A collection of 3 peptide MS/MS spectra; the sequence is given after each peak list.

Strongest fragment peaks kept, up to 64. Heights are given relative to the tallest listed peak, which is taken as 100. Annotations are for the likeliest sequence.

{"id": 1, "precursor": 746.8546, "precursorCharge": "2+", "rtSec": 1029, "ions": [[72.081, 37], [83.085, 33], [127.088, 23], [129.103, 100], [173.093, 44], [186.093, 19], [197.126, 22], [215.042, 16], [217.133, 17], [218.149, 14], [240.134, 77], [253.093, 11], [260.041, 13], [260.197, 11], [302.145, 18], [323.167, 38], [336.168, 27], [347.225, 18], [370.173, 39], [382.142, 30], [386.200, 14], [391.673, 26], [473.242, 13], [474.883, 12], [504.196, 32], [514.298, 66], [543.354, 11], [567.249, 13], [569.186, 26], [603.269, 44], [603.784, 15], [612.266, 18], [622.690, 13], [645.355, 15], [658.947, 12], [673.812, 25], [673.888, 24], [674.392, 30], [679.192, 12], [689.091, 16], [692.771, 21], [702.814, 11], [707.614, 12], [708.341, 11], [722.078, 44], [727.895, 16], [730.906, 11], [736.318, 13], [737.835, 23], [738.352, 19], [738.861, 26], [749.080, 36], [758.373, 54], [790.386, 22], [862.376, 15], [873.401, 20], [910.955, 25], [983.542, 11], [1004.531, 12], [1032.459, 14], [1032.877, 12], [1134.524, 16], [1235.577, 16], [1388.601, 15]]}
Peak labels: 218.149 -> y_2, 758.373 -> y_7, 873.401 -> y_8, 1134.524 -> y_10, 1235.577 -> y_11, 473.242 -> b_4, 1032.459 -> b_9, 673.812 -> b_12++, 129.103 -> y_1-H2O, 240.134 -> b_2-H2O, 603.269 -> b_5-NH3, 738.352 -> prec-NH3++
Plausible peptides:
- EKTNFDPAEWGAK	0.99
Mods: none; Calculated mass: 1491.6994 Da; Error: -3.2 ppm; Cleavages seen: 8 of 12; From protein: Sperm surface protein Sp17 (SPA17, F6U860); Position in protein: 51-63; Observed mass: 1491.695 Da; Order not fixed by the main ion series: E1-K2, P7-E9, W10-G11

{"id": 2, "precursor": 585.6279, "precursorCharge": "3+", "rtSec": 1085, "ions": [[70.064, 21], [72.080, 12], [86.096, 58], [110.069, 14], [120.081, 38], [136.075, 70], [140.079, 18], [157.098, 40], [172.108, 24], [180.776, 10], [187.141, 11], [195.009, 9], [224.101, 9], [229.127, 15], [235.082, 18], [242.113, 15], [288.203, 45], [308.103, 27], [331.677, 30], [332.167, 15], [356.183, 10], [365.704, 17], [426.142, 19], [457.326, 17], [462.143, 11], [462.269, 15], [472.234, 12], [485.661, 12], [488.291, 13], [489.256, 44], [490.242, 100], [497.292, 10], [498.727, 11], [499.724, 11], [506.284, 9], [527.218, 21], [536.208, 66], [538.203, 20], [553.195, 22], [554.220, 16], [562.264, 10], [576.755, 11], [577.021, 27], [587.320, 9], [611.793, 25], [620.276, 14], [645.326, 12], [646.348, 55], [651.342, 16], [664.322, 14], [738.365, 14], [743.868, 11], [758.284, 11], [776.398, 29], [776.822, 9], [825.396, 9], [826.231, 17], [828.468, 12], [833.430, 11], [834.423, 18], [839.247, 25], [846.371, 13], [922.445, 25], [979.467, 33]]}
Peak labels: 651.342 -> y_5, 738.365 -> y_6, 825.396 -> y_7, 922.445 -> y_8, 979.467 -> y_9, 490.242 -> y_9++, 332.167 -> b_6++, 776.398 -> b_7, 833.430 -> b_8, 743.868 -> y_14-NH3++, 235.082 -> b_2-NH3, 224.101 -> int. GPS-H2O, 242.113 -> int. GPS, 70.064 -> immonium P, 72.080 -> immonium V, 86.096 -> immonium L/I, 110.069 -> immonium H, 120.081 -> immonium F
Plausible peptides:
- NHPLNSIGPSSVETFR	0.90
Mods: none; Calculated mass: 1753.8747 Da; Error: -7.3 ppm; Cleavages seen: 6 of 15; From protein: DnaJ heat shock protein family (Hsp40) member B13 (DNAJB13, A0A9L0RWH8); Position in protein: 31-46; Observed mass: 1753.862 Da; Order not fixed by the main ion series: N1-S6, V12-R16

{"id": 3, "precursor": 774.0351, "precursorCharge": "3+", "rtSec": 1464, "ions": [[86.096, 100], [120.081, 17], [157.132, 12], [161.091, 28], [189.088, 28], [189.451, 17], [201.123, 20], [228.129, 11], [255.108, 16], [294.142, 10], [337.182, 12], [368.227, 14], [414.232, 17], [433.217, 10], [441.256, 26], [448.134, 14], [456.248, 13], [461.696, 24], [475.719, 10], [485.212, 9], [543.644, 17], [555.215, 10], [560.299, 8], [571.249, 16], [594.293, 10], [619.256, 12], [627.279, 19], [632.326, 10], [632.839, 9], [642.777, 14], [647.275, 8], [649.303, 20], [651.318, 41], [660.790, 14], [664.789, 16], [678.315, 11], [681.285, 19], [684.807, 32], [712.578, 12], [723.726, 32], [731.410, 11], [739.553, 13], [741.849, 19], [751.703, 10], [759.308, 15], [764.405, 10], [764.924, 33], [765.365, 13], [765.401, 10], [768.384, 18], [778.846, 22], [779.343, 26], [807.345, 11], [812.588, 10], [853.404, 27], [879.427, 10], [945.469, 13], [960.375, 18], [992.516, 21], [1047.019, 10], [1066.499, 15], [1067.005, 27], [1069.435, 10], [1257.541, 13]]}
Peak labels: 594.293 -> y_5, 651.318 -> y_6, 764.405 -> y_7, 879.427 -> y_8, 992.516 -> y_9, 1066.499 -> y_20++, 189.088 -> b_2, 1257.541 -> b_12, 664.789 -> b_13++, 778.846 -> b_15++, 161.091 -> a_2, 86.096 -> immonium L/I, 120.081 -> immonium F, 779.343 -> b_15++ 13C, 1067.005 -> y_20++ 13C
Plausible peptides:
- STPDGTEHGDFLALDLGGTNFR	0.90
Mods: none; Calculated mass: 2319.0768 Da; Error: +2.9 ppm; Cleavages seen: 7 of 21; From protein: hexokinase (HK1, A0A5F5PLX4); Position in protein: 539-560; Observed mass: 2319.083 Da; Order not fixed by the main ion series: S1-T2, P3-L12, G18-R22

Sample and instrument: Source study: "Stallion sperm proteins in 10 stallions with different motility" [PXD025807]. The analysed material came from Equus caballus. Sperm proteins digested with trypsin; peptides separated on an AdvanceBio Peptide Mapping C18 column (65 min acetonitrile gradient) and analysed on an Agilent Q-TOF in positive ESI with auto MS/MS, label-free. The digestion used trypsin. Fragmented by CID.